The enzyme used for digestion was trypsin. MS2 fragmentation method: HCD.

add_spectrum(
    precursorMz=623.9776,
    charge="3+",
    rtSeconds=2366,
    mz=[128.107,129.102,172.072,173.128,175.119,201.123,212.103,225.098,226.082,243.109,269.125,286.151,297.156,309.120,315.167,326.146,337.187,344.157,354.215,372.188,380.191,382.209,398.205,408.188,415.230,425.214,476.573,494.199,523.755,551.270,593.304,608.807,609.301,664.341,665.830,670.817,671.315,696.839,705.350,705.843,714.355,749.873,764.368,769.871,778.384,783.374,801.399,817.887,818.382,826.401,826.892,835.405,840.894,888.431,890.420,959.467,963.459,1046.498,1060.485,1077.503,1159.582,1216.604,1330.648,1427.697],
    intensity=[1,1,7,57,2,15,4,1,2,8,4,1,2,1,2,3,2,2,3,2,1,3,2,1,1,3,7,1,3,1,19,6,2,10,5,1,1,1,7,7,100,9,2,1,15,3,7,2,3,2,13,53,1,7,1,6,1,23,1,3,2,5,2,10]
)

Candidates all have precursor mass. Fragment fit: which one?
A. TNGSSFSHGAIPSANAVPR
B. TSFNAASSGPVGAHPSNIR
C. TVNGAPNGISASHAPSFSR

Candidate C, TVNGAPNGISASHAPSFSR. The b and y ion matches total 1 for A, 1 for B and 22 for C.

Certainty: very high, 99%
Peak assignments: 175.119 = y1+, 593.304 = y5+, 297.156 = y5++, 664.341 = y6+, 801.399 = y7+, 888.431 = y8+, 959.467 = y9+, 1046.498 = y10+, 523.755 = y10++, 1159.582 = y11+, 1216.604 = y12+, 608.807 = y12++, 1330.648 = y13+, 665.830 = y13++, 1427.697 = y14+, 714.355 = y14++, 749.873 = y15++, 778.384 = y16++, 835.405 = y17++, 201.123 = b2+, 315.167 = b3+, 372.188 = b4+, 705.350 = y14-H2O++, 705.843 = y14-NH3++, 769.871 = y16-NH3++, 826.401 = y17-H2O++, 826.892 = y17-NH3++, 425.214 = b5-H2O+, 173.128 = a2+, 172.072 = NG internal, 212.103 = PN internal, 225.098 = SH internal, 243.109 = NGA internal, 269.125 = PNG internal, 382.209 = PNGI internal